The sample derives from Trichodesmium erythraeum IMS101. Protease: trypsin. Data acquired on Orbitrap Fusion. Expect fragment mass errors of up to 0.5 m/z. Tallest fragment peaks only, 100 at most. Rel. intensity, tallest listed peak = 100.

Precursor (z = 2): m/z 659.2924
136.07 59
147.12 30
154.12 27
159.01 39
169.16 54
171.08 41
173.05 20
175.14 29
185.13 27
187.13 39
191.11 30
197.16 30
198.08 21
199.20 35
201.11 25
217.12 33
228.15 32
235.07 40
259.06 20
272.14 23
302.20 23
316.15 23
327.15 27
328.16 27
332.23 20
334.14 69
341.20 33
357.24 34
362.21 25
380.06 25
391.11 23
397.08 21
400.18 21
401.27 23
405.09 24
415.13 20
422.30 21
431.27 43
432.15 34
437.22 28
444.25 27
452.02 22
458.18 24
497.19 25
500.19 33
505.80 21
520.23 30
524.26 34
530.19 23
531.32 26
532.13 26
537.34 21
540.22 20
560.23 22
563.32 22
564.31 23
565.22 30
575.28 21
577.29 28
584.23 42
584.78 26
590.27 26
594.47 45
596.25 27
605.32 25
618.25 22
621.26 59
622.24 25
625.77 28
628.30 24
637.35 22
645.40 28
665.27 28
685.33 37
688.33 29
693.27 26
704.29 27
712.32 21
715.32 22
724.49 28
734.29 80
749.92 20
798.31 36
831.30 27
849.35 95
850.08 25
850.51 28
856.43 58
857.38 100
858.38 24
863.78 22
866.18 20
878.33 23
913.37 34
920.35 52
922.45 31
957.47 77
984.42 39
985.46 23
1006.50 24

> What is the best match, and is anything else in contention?
DAFADLTFM[+15.9949]DR, 99%

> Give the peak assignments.
a2 = 159.01, y1 = 175.14, b2 = 187.13, y2-H2O = 272.14, b3-H2O = 316.15, b3 = 334.14, b4 = 405.09, y3 = 437.22, b5 = 520.23, y4 = 584.23, y5 = 685.33, b7 = 734.29, y6 = 798.31, y7 = 913.37, y8 = 984.42, y8 M+1 = 985.46

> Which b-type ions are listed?
b2, b3, b4, b5 and b7.

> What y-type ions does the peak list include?
y1, y3, y4, y5, y6, y7 and y8.

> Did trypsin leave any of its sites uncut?
No missed cleavages.

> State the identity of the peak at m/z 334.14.
The ion b3 accounts for m/z 334.14: the first 3 residues (DAF), charge 1+.